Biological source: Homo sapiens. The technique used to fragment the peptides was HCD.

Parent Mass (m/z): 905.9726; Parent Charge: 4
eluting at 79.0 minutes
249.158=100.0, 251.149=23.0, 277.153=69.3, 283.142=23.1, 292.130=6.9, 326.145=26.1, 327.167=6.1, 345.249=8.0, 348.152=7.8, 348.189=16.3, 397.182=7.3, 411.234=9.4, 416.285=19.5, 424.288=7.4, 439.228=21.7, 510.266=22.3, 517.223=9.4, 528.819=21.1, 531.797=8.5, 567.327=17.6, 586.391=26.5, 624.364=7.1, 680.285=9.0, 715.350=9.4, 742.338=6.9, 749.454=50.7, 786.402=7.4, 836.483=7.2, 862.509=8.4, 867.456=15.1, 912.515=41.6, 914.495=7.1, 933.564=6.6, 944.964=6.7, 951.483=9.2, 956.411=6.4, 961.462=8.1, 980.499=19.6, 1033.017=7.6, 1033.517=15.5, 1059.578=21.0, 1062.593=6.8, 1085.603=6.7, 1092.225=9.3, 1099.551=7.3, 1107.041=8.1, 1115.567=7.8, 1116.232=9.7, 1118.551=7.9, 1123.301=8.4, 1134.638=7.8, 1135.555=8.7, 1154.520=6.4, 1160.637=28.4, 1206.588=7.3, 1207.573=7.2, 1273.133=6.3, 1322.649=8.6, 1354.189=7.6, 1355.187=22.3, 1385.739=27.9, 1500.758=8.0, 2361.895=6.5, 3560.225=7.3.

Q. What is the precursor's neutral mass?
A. Neutral mass: 3619.861 Da; formula: (m/z − 1.00728) × 4.

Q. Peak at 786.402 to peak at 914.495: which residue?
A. For a gap of 128.093, the match is lysine (K), with residue mass 128.095.

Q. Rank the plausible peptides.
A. YLAPNNLKPVVAEFYGSKEDPQTFYYAVAVVK
Confidence: 99%
Not ruled out: n/a

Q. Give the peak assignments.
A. 249.158: a2, 277.153: b2, 326.145: int PNN, 327.167: int PQT, 345.249: y3, 348.152: int AEF, 348.189: b3, 397.182: int APNN, 416.285: y4, 424.288: int KPVV, 439.228: int PNNL, 567.327: int PNNLK, 586.391: y6, 749.454: y7, 786.402: b7, 912.515: y8, 914.495: b8, 951.483: y17^2, 1033.017: y18^2, 1033.517: y18^2 13C, 1059.578: y9, 1115.567: y30^3, 1118.551: b20^2, 1160.637: y10, 1206.588: y21^2, 1273.133: b23-NH3^2, 1354.189: y24^2, 1355.187: b24^2, 1385.739: y12, 1500.758: y13

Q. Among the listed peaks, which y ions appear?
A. y3, y4, y6, y7, y8, y9, y10, y12, y13, y17, y18, y21, y24 and y30.